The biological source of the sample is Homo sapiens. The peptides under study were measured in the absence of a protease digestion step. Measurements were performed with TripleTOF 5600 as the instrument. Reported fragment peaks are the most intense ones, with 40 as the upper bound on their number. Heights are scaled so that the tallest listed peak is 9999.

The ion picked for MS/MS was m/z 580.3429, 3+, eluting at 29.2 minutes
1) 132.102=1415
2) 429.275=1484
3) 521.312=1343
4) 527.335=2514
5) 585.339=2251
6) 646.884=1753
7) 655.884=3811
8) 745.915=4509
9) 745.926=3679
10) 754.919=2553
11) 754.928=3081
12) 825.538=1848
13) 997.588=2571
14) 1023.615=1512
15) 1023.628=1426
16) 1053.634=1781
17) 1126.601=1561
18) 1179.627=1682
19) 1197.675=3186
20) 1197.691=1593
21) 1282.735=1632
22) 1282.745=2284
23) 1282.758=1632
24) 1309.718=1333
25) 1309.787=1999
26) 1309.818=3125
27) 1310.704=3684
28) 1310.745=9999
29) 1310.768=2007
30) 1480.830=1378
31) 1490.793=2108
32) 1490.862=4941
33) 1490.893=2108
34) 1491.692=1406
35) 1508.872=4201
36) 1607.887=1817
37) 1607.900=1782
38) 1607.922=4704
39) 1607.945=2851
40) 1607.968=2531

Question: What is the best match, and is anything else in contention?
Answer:
1) GLRSLKGIGDEALPTVL [99%]

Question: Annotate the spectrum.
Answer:
132.10: y1
429.28: y4
527.34: b5
646.88: b13-H2O++
655.88: b13++
745.92: b15-H2O++
754.93: b15++
825.54: b8
997.59: b10
1126.60: b11
1179.63: b12-H2O
1197.68: b12
1282.76: a13
1310.75: b13
1490.86: b15-H2O
1508.87: b15
1607.92: b16

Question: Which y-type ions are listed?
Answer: y1 and y4.

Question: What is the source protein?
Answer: Procollagen-lysine,2-oxoglutarate 5-dioxygenase 1 (PLOD1, Q02809), residues 273 to 289.

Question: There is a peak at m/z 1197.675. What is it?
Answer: That peak, m/z 1197.675, is b12: the first 12 residues (GLRSLKGIGDEA), charge 1+.

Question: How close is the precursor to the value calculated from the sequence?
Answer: The calculated value is m/z 580.3402, and the resulting error is +4.6 ppm.